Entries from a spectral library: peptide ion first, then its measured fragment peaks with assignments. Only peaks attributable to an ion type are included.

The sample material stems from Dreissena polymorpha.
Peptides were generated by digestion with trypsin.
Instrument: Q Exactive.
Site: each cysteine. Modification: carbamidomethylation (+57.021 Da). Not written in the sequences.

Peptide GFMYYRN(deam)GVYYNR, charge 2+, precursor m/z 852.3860
120.0810; 163 <imm(F)>
136.0757; 413 <imm(Y)>
158.0913; 85 <y1-NH3>
175.1191; 395 <y1>
177.1019; 136 <a2>
205.0978; 161 <b2>
272.1353; 149 <y2-NH3>
336.1378; 206 <b3>
435.1970; 37 <y3-NH3>
452.2206; 63 <y3>
615.2797; 65 <y4>
754.3498; 83 <y6-NH3>
771.3784; 1000 <y6>
818.3585; 127 <b6>
843.8689; 162 <precursor-NH3++>
869.3755; 96 <y7-NH3>
886.4084; 339 <y7>
933.3914; 746 <b7>
1025.4608; 82 <y8-NH3>
1061.4817; 87 <a9>
1089.4700; 78 <b9>
1188.5410; 119 <y9-NH3>
1224.5411; 68 <a10>
1252.5289; 103 <b10>
1351.5824; 100 <y10-NH3>
Chance of being right: 99%

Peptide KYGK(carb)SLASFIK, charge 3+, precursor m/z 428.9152
120.0810; 796 <imm(F)>
129.1022; 1000 <y1-H2O>
130.0864; 351 <y1-NH3>
136.0755; 127 <imm(Y)>
147.1125; 698 <y1>
159.0772; 39 <int. AS>
173.1285; 209 <int. SL-CO>
201.1223; 45 <int. SL>
207.1122; 216 <int. SF-CO>
235.1065; 303 <int. SF>
242.1875; 41 <y2-H2O>
260.1962; 480 <y2>
275.1403; 37 <b2-NH3>
288.1332; 569 <int. ASF-H2O>
292.1634; 58 <b2>
295.1583; 166 <b5-H2O++>
295.6499; 46 <b5-NH3++>
306.1454; 313 <int. ASF>
349.1877; 47 <b3>
396.2234; 57 <b7++>
407.2631; 208 <y3>
494.2965; 606 <y4>
503.2613; 263 <b4-NH3>
547.3210; 143 <y5-H2O>
565.3339; 994 <y5>
589.3051; 46 <b5-H2O>
590.2955; 373 <b5-NH3>
607.3218; 75 <b5>
678.4207; 137 <y6>
703.3749; 132 <b6-NH3>
720.4036; 43 <b6>
765.4503; 40 <y7>
Chance of being right: 90%